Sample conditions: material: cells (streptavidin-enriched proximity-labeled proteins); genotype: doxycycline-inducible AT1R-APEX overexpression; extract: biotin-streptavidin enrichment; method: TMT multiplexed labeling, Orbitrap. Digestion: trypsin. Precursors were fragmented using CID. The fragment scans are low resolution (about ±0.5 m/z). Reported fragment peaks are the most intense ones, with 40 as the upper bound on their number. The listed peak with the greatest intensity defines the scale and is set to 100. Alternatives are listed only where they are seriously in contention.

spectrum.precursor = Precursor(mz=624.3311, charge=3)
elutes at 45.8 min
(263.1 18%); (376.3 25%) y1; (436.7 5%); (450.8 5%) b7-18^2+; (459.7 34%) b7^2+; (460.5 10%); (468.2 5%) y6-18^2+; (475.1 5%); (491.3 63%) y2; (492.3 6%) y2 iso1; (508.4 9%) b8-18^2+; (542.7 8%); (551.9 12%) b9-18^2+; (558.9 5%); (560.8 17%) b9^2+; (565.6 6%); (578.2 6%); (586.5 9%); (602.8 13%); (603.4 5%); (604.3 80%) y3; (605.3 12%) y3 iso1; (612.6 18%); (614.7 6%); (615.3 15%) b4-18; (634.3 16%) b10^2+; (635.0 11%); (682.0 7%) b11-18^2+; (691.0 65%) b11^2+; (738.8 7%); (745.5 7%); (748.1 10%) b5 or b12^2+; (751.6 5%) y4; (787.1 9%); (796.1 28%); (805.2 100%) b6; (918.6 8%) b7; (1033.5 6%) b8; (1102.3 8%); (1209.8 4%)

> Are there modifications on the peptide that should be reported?
Yes, namely a TMT 6/10/11-plex tag on the N-terminus and a TMT 6/10/11-plex tag on K13.

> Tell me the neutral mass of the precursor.
1869.971 Da, which is the difference m/z − 1.00728 multiplied by 3.

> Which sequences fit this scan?
  [+229.1629]-TSNTDGIDSFLDK[+229.1629] - 99%

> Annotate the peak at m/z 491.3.
The identity of the m/z 491.3 peak is y2: the last 2 residues (DK), charge 1+.

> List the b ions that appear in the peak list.
b6, b7, b8, b9, b10 and b11.

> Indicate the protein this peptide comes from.
Long-chain fatty acid transport protein 2 (SLC27A2, O14975), residues 185 to 197.